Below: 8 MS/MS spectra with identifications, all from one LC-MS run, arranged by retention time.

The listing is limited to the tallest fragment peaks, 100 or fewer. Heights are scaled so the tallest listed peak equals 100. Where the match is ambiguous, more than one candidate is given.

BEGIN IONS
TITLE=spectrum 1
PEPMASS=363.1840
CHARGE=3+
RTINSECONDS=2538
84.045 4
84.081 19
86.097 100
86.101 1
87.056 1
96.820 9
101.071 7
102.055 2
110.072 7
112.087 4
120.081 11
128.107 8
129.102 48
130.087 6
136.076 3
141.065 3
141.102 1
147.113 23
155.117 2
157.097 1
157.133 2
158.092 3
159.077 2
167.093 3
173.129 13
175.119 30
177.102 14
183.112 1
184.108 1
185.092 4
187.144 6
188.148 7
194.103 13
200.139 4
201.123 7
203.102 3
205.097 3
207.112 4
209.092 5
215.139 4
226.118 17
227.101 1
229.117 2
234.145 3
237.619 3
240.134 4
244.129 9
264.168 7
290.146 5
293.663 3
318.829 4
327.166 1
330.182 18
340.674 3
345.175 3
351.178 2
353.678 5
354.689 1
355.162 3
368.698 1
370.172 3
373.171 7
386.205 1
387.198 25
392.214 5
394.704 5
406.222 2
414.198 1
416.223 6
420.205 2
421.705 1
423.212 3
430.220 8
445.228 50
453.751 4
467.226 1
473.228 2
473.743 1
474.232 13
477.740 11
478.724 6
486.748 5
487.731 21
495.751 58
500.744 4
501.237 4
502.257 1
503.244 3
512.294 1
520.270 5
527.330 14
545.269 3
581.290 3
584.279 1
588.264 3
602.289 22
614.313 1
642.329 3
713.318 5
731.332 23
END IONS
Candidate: IDKEGASPDR [0.99]
Peak assignments:
- 84.045: E-H2O immonium
- 84.081: K-NH3 immonium
- 86.097: L/I immonium
- 102.055: E immonium
- 112.087: R-NH3 immonium
- 158.092: y1-NH3
- 175.119: y1
- 194.103: y3(2+)
- 201.123: a2
- 229.117: b2
- 237.619: y4(2+)
- 290.146: y2
- 351.178: b7(2+)
- 355.162: DKE-H2O internal
- 370.172: y3-NH3
- 373.171: DKE internal
- 386.205: KEGA internal
- 387.198: y3
- 421.705: y8-NH3(2+)
- 430.220: y8(2+)
- 474.232: y4
- 478.724: y9-H2O(2+)
- 487.731: y9(2+)
- 545.269: y5
- 584.279: y6-H2O
- 602.289: y6
- 614.313: b6
- 713.318: y7-H2O
- 731.332: y7

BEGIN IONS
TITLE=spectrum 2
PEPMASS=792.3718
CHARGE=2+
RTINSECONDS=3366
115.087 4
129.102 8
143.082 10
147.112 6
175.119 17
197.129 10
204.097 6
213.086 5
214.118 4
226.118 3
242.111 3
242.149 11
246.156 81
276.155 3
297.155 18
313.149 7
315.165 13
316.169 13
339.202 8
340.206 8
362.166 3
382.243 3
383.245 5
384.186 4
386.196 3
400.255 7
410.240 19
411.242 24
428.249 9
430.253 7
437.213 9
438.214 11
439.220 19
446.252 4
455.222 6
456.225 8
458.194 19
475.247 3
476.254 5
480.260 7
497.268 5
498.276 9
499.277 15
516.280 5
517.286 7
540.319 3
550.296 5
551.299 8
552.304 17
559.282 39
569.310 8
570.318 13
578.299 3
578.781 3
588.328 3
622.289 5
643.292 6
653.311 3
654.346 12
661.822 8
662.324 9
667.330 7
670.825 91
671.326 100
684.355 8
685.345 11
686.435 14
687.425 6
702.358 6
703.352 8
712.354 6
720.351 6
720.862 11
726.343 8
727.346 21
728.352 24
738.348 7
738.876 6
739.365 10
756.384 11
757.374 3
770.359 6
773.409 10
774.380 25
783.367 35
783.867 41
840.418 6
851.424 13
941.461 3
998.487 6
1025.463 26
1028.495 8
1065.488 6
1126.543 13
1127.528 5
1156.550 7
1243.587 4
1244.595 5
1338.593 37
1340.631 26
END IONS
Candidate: ERGDQPLNDTPDAR [0.90]
Peak assignments:
- 175.119: y1
- 246.156: y2
- 339.202: QPL internal
- 458.194: b4
- 559.282: y5
- 783.367: precursor-H2O(2+)
- 783.867: precursor-H2O(2+)+i
- 998.487: y9
- 1025.463: b9
- 1126.543: y10
- 1338.593: b12

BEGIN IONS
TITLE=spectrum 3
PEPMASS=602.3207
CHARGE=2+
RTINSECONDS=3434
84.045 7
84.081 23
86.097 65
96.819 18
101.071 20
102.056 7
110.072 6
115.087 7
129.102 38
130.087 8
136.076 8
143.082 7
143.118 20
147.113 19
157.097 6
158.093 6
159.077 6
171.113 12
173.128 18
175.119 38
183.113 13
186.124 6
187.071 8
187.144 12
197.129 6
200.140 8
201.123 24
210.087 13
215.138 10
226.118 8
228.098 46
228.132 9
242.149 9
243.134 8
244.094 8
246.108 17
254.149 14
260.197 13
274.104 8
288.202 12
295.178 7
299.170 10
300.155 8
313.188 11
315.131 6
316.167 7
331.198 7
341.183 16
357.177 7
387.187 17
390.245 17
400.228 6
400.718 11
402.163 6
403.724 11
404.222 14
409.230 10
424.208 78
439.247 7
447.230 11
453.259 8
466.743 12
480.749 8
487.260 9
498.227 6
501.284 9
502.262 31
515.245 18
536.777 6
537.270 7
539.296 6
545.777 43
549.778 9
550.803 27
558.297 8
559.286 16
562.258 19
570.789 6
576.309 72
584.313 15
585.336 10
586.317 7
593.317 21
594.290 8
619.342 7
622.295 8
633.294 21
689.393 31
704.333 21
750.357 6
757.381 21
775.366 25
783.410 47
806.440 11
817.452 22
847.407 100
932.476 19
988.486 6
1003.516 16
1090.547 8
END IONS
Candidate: LSADQIGESRK [0.99]
Peak assignments:
- 84.045: E-H2O immonium
- 84.081: K-NH3 immonium
- 86.097: L/I immonium
- 101.071: Q immonium
- 102.056: E immonium
- 129.102: y1-H2O
- 130.087: y1-NH3
- 147.113: y1
- 173.128: a2
- 183.113: b2-H2O
- 201.123: b2
- 254.149: b3-H2O
- 274.104: SAD internal
- 299.170: QIG internal
- 300.155: IGE internal
- 315.131: ADQ internal
- 357.177: DQI internal
- 387.187: b4
- 390.245: y3
- 400.228: y7-H2O(2+)
- 400.718: y7-NH3(2+)
- 402.163: SADQ internal
- 409.230: y7(2+)
- 466.743: y8(2+)
- 502.262: y9(2+)
- 515.245: b5
- 536.777: y10-H2O(2+)
- 545.777: y10(2+)
- 558.297: y5-H2O
- 559.286: y5-NH3
- 576.309: y5
- 593.317: precursor-H2O(2+)
- 689.393: y6
- 817.452: y7
- 932.476: y8
- 1003.516: y9
- 1090.547: y10
Looks chimeric with: GSTLPQAM[Oxidation]ATGR (2+, m/z 603.30): y1 175.119, b3 246.108, y4 404.222, y6 622.295, y7 750.357, y8 847.407

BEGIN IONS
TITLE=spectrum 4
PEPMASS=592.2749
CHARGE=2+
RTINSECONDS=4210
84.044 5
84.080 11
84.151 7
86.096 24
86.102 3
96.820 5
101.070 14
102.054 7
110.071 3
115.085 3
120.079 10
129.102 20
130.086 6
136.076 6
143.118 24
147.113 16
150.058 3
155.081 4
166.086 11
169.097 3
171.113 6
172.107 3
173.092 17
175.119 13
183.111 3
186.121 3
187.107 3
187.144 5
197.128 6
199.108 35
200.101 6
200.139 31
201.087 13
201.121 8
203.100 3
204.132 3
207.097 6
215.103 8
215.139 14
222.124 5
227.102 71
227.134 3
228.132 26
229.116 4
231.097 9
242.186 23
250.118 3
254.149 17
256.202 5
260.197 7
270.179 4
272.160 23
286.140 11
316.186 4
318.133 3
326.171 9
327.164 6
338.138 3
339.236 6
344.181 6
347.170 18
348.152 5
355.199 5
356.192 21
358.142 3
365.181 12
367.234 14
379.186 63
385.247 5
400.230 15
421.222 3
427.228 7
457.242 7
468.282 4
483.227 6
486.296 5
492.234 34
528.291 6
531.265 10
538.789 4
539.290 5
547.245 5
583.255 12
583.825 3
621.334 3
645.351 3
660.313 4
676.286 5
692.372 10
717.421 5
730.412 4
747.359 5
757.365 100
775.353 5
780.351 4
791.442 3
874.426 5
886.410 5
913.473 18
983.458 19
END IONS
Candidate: AEPEPEMPAGR [0.99]
Peak assignments:
- 84.044: E-H2O immonium
- 102.054: E immonium
- 173.092: a2
- 175.119: y1
- 201.087: b2
- 358.142: PEM internal
- 379.186: y7(2+)
- 400.230: y4
- 483.227: y9-H2O(2+)
- 492.234: y9(2+)
- 531.265: y5
- 583.255: PEMPAG internal
- 660.313: y6
- 757.365: y7
- 886.410: y8
- 983.458: y9

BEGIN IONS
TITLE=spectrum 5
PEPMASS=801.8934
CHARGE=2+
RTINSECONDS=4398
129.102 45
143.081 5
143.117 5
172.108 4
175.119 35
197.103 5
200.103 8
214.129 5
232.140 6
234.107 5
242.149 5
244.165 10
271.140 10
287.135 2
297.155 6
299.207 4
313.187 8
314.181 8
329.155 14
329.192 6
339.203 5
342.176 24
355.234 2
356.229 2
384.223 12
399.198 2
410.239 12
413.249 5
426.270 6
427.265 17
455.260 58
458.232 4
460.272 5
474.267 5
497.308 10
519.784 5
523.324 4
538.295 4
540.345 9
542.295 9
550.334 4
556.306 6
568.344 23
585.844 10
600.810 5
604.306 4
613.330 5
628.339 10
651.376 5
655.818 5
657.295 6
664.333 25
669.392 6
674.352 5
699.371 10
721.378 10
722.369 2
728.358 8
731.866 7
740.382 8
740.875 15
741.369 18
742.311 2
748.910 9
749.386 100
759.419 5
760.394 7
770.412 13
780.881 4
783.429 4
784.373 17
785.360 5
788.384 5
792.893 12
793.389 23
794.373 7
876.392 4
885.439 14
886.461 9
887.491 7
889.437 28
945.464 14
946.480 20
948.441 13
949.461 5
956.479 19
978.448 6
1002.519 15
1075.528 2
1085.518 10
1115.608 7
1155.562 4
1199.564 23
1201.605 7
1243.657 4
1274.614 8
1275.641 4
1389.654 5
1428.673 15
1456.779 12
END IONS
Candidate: GRDQAESVANASLER [0.90]
Peak assignments:
- 175.119: y1
- 197.103: b2-NH3
- 214.129: b2
- 287.135: y2-NH3
- 329.155: b3
- 657.295: b6
- 760.394: y7
- 792.893: precursor-H2O(2+)
- 793.389: precursor-NH3(2+)
- 946.480: y9
- 1075.528: y10
- 1274.614: y12
- 1389.654: y13
- 1428.673: b14

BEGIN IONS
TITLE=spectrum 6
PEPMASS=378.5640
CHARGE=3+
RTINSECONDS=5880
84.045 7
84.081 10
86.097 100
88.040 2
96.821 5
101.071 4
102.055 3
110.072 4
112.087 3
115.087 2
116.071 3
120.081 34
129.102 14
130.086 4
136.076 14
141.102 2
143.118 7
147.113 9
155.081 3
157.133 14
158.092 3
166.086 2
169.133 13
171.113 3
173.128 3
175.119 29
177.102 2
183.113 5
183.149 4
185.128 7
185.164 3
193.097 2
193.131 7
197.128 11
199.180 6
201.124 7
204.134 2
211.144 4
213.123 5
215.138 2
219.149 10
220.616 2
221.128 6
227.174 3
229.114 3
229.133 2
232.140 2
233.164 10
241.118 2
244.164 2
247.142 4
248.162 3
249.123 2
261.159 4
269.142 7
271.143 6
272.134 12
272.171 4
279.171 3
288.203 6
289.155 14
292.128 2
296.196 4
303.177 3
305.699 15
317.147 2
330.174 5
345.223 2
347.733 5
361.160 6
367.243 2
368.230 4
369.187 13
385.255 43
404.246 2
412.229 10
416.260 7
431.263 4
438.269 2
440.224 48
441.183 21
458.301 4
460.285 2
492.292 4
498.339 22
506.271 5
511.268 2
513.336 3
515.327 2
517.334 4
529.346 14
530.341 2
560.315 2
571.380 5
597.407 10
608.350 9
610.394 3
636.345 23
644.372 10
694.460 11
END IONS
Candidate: RDPAPVLPLR [0.99]
Peak assignments:
- 86.097: L/I immonium
- 88.040: D immonium
- 112.087: R-NH3 immonium
- 158.092: y1-NH3
- 169.133: PV-CO internal
- 175.119: y1
- 183.149: LP-CO internal
- 193.131: y3(2+)
- 197.128: PV internal
- 211.144: LP internal
- 220.616: b4(2+)
- 269.142: b5(2+)
- 272.134: b2
- 288.203: y2
- 347.733: y6(2+)
- 367.243: y3-H2O
- 368.230: y3-NH3
- 369.187: b3
- 385.255: y3
- 412.229: a4
- 440.224: b4
- 498.339: y4
- 597.407: y5
- 608.350: a6
- 636.345: b6
- 694.460: y6

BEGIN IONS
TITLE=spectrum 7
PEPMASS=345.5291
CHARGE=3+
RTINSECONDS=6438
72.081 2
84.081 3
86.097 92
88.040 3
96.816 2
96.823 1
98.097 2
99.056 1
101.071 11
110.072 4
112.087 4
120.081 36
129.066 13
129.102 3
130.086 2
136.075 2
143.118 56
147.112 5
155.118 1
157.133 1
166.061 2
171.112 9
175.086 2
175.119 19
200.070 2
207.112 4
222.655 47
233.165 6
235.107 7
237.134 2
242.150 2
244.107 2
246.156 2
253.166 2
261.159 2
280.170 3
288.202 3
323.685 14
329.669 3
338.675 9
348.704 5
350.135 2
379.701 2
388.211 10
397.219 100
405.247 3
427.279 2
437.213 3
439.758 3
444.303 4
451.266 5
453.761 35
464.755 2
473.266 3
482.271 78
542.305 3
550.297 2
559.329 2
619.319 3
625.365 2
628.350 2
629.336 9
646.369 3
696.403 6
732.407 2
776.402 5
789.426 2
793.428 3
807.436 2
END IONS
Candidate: AGIFSDLRR [0.99]
Peak assignments:
- 86.097: L/I immonium
- 88.040: D immonium
- 101.071: a2
- 112.087: R-NH3 immonium
- 120.081: F immonium
- 129.066: b2
- 143.118: GI-CO internal
- 171.112: GI internal
- 175.119: y1
- 207.112: FS-CO internal
- 222.655: y3(2+)
- 233.165: IF-CO internal
- 235.107: FS internal
- 242.150: b3
- 261.159: IF internal
- 280.170: y4(2+)
- 323.685: y5(2+)
- 350.135: FSD internal
- 388.211: y6-H2O(2+)
- 397.219: y6(2+)
- 427.279: y3-NH3
- 444.303: y3
- 453.761: y7(2+)
- 473.266: y8-H2O(2+)
- 482.271: y8(2+)
- 542.305: y4-NH3
- 559.329: y4
- 628.350: y5-H2O
- 629.336: y5-NH3
- 646.369: y5
- 776.402: y6-NH3
- 793.428: y6

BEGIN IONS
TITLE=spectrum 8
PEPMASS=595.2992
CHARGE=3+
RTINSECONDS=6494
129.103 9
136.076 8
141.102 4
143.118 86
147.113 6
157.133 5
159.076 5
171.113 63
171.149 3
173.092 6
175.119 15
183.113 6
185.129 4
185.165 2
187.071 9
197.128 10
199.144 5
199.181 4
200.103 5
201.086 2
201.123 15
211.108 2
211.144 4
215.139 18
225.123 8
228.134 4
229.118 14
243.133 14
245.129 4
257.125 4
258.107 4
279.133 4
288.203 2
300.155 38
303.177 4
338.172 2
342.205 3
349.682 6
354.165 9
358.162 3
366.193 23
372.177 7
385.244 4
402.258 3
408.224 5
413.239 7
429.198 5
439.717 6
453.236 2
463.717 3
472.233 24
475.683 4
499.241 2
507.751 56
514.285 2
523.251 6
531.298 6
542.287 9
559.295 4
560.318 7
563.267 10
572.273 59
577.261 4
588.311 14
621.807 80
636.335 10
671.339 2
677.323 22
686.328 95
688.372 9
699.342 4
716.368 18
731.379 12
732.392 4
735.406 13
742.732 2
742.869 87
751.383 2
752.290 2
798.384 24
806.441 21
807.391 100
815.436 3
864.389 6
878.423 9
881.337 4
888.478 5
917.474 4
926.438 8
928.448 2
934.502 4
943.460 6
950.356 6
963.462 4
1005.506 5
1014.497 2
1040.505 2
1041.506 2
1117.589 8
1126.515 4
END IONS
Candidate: AVELEVEAPDAEEARR [0.99]
Peak assignments:
- 143.118: a2
- 159.076: DA-CO internal
- 171.113: b2
- 173.092: EA-CO internal
- 175.119: y1
- 187.071: DA internal
- 201.086: EA internal
- 201.123: VE-CO internal
- 211.108: VE-H2O internal
- 215.139: EL-CO internal
- 225.123: EL-H2O internal
- 229.118: VE internal
- 243.133: EL internal
- 300.155: b3
- 354.165: ELE-H2O internal
- 358.162: EVE internal
- 366.193: y6(2+)
- 372.177: ELE internal
- 385.244: a4
- 402.258: y3
- 413.239: b4
- 429.198: EVEA internal
- 463.717: y8-NH3(2+)
- 472.233: y8(2+)
- 499.241: y9-NH3(2+)
- 507.751: y9(2+)
- 514.285: a5
- 531.298: y4
- 542.287: b5
- 563.267: y10-H2O(2+)
- 572.273: y10(2+)
- 621.807: y11(2+)
- 677.323: y12-H2O(2+)
- 686.328: y12(2+)
- 731.379: y6
- 742.869: y13(2+)
- 798.384: y14-H2O(2+)
- 807.391: y14(2+)
- 926.438: y8-NH3
- 943.460: y8
- 1014.497: y9
- 1126.515: y10-NH3

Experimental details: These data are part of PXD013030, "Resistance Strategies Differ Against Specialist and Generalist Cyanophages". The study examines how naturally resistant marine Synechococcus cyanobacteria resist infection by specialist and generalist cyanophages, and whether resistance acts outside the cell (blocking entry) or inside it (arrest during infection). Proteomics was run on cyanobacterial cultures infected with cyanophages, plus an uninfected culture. Experimental condition: organism: Synechococcus; treatment: cyanophage infection. Proteolytic enzyme: trypsin. Tandem mass spectra were obtained on Q Exactive by means of HCD fragmentation.